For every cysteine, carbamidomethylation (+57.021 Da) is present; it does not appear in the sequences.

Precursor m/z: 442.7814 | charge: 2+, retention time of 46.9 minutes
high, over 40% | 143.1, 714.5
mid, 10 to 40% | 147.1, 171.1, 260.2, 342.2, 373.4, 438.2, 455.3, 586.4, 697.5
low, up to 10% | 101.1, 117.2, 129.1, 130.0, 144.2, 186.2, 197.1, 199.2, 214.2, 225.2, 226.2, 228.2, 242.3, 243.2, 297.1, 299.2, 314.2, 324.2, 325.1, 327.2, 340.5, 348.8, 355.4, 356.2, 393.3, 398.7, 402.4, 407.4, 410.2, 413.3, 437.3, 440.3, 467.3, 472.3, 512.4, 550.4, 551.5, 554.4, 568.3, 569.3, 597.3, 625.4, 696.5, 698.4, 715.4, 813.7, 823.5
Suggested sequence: AVQNVILK (confidence 0.99)
PTMs: none; Theoretical neutral mass: 883.5491 Da; Share of listed intensity explained: 73%; Cleavages seen: 7 of 7; Precursor neutral mass: 883.548 Da
Matched peaks: y1-H2O at 129.1, y1-NH3 at 130.0, a2 at 143.1, y1 at 147.1, b2 at 171.1, y2-NH3 at 243.2, y2 at 260.2, b3 at 299.2, y3 at 373.4, y7++ at 407.4, b4 at 413.3, y4-NH3 at 455.3, y4 at 472.3, y5-H2O at 568.3, y5 at 586.4, y6-H2O at 696.5, y6-NH3 at 697.5, y6-NH3 iso1 at 698.4, y6 at 714.5, y6 iso1 at 715.4

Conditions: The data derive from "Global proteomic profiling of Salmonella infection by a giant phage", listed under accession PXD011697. Sample conditions: organism: Salmonella enterica serovar Typhimurium; material: cells; medium: M9CA medium with glucose. Enzyme used for proteolysis: trypsin. Mass spectrometer: Orbitrap Fusion Lumos. The fragment scans are low resolution (about ±0.5 m/z).